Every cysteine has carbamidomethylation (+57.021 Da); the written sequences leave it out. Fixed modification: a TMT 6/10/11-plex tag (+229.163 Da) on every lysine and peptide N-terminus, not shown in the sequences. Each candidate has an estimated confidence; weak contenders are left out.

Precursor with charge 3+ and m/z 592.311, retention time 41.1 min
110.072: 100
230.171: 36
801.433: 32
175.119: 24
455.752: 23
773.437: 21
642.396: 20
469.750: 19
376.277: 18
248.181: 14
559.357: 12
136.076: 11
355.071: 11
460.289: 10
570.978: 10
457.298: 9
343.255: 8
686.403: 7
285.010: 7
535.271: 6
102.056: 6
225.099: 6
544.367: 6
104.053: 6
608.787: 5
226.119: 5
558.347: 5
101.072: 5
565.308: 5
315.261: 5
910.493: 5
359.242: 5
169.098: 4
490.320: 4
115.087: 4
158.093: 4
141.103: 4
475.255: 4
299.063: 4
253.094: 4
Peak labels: 175.119 [y1 +R], 359.242 [y3 +AL], 460.289 [y4 +T], 559.357 [y5 +V], 343.255 [b1 +L], 457.298 [b2 +N], 558.347 [b3 +T], 686.403 [b4 +Q], 801.433 [b5 +D], 469.750 [b6++ +H], 535.271 [b7++ +M], 608.787 [b8++ +M[Oxidation]], 158.093 [y1-NH3], 642.396 [y6-CH4SO], 910.493 [y8-CH4SO], 315.261 [a1], 773.437 [a5], 570.978 [parent-CH4SO+++], 225.099 [DH-CO internal], 253.094 [DH internal], 101.072 [imm. Q], 104.053 [imm. M], 110.072 [imm. H], 230.171 [cleaved tag]
Putative peptide: LNTQDHMM[Oxidation]VTALR [0.90]; alternatively LNTQDHM[Oxidation]MVTALR [0.05]
Same sequence; the site is what is uncertain.
Modifications: oxidation on M8 | Matched intensity: 73% | Bond coverage: 11 of 12 | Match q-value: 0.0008 | Protein match: Myeloid-specific peroxidase (mpx, I3J6I9) | Protein positions: 547-559 | Neutral mass: 1773.911 Da | Residues the ladder does not order: A11-L12

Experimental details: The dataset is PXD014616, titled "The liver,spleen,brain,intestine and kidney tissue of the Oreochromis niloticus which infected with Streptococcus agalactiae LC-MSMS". Derived from Oreochromis niloticus niloticus. Nile tilapia were infected with a virulent Streptococcus agalactiae strain (HN016) or its attenuated passage-derived strain (YM001), alongside uninfected controls, to study how the pathogen causes acute meningitis. Host tissues were analysed by TMT-labelled quantitative proteomics with high-pH peptide fractionation. Sample conditions: fraction: 5. Digestion enzyme: trypsin. Instrument = Q Exactive; fragmentation = HCD.